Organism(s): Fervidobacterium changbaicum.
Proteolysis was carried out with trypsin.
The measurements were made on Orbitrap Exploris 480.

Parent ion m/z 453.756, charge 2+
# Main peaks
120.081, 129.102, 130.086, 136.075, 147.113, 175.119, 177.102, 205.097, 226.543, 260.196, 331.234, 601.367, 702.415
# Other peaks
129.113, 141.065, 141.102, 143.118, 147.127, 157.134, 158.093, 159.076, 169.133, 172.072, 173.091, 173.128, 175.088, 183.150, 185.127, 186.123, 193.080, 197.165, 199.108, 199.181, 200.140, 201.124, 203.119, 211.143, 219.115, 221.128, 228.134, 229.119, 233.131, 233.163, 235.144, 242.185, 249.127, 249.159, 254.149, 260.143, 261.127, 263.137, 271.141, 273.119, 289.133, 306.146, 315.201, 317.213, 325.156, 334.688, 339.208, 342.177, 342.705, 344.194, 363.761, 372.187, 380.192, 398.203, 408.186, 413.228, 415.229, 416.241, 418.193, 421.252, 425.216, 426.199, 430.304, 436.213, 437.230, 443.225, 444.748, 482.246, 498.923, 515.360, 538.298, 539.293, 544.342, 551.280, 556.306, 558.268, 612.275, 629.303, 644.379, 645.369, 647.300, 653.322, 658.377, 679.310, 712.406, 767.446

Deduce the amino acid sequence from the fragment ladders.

Precursor: m/z 453.756; charge: 2+; neutral mass: 905.497 Da.

y ions read from the C-terminal end; the starting point is water plus a proton (19.018):
y1 147.113: +128.095 = K
y2 260.196: +113.083 = L/I
y3 331.234: +71.038 = A
y4 430.304: +99.070 = V
y5 544.342: +114.038 = N
y6 601.367: +57.025 = G
y7 702.415: +101.048 = T
From the last y ion up to MH+: 204.09 = a gap (could be F + G, in either order)

Beginning at a proton (1.007), read the b ions from the N-terminus:
b2 205.097: +204.090 = a gap (could be F + G, in either order)
b3 306.146: +101.049 = T

That gives <gap 204.090>TGNVALK; these steps do not settle the rest. Read L as L or I.

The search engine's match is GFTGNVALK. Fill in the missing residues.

The gap of 204.090 is GF, calculated 204.090.
Its calculated mass is 905.497 Da, and the precursor gives 905.497.

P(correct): 0.99
Fragment ions: {"120.081": "Imm-F", "129.102": "y(1)-H2O", "130.086": "y(1)-NH3", "141.065": "TG-H2O internal", "147.113": "y(1)", "157.134": "AL-CO internal", "159.076": "TG internal", "172.072": "GN internal", "177.102": "a(2)", "185.127": "AL internal", "205.097": "b(2)", "242.185": "y(2)-H2O", "260.196": "y(2)", "271.141": "GNV internal", "273.119": "TGN internal", "306.146": "b(3)", "331.234": "y(3)", "342.177": "GNVA internal", "342.705": "y(7)-H2O++", "372.187": "TGNV internal", "416.241": "y(8)-H2O++", "430.304": "y(4)", "444.748": "precursor-H2O++", "544.342": "y(5)", "558.268": "b(6)-H2O", "601.367": "y(6)", "629.303": "b(7)-H2O", "702.415": "y(7)"}